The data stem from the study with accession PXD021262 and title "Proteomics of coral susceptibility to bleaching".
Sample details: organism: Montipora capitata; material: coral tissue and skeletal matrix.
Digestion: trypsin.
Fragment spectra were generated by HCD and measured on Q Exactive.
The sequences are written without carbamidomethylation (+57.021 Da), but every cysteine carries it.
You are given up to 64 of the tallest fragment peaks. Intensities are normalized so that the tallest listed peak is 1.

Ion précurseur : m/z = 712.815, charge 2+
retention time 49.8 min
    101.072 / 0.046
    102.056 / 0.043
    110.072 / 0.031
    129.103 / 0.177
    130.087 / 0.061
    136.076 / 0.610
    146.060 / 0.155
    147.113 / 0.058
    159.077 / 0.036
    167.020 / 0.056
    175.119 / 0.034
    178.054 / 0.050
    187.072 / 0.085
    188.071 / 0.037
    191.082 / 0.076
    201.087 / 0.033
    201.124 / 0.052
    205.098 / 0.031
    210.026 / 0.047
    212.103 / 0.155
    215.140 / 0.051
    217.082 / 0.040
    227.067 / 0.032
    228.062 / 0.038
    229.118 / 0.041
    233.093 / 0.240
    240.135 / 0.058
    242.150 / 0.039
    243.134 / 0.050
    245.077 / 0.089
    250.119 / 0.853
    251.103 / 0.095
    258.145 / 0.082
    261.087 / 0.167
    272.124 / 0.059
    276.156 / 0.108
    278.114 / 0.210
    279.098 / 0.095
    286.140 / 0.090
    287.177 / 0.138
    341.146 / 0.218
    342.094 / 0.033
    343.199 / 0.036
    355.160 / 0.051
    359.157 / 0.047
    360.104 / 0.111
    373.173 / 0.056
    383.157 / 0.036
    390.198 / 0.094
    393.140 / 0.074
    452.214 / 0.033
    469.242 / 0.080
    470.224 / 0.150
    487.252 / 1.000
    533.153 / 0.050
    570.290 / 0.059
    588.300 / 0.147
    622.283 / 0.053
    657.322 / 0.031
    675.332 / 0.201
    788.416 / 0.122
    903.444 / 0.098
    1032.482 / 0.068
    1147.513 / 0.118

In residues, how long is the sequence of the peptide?
The peptide is 12 residues long.

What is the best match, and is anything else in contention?
#1 NYDEDLSTPNEK (firm, 99%)

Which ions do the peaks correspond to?
| m/z | ion |
|---|---|
| 102.056 | immonium E |
| 129.103 | y1-H2O |
| 130.087 | y1-NH3 |
| 136.076 | immonium Y |
| 147.113 | y1 |
| 201.124 | int(LS) |
| 212.103 | int(PN) |
| 217.082 | int(DE-CO) |
| 227.067 | int(DE-H2O) |
| 229.118 | int(DL) |
| 245.077 | int(DE) |
| 250.119 | a2 |
| 251.103 | int(YD-CO) |
| 258.145 | y2-H2O |
| 261.087 | b2-NH3 |
| 276.156 | y2 |
| 278.114 | b2 |
| 279.098 | int(YD) |
| 286.140 | int(STP) |
| 341.146 | int(PNE) |
| 342.094 | int(DED-H2O) |
| 360.104 | int(DED) |
| 373.173 | y3-NH3 |
| 390.198 | y3 |
| 393.140 | b3 |
| 469.242 | y4-H2O |
| 470.224 | y4-NH3 |
| 487.252 | y4 |
| 570.290 | y5-H2O |
| 588.300 | y5 |
| 657.322 | y6-H2O |
| 675.332 | y6 |
| 788.416 | y7 |
| 903.444 | y8 |
| 1032.482 | y9 |
| 1147.513 | y10 |

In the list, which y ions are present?
y1, y2, y3, y4, y5, y6, y7, y8, y9 and y10.

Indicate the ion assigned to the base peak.
At m/z 487.252 the ion is y4, which denotes the last 4 residues (PNEK), charge 1+.

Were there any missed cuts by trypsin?
Missed cleavages: none.

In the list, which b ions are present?
b2 and b3.